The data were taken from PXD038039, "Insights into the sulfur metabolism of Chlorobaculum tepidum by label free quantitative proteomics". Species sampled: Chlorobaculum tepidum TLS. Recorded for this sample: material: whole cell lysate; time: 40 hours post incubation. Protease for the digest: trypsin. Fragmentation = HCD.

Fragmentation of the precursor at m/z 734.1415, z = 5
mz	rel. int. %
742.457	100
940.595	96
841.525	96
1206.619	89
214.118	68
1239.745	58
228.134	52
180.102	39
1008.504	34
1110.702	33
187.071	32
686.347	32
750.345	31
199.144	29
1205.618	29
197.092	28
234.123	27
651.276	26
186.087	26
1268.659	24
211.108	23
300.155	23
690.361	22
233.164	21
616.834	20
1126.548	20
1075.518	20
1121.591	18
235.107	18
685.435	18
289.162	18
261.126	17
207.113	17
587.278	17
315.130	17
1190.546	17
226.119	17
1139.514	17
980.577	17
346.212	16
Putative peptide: VNFSGQFFDAHSYGVDKETGIIDM(ox)NKVEEM(ox)AR - possible
Ion assignments: b2-NH3 197.092, b2 214.118, y5-CH4SO 587.278, y5 651.276, y6-CH4SO 686.347, y6 750.345, y19-NH3++ 1075.518, y9 1139.514, y10-CH4SO 1190.546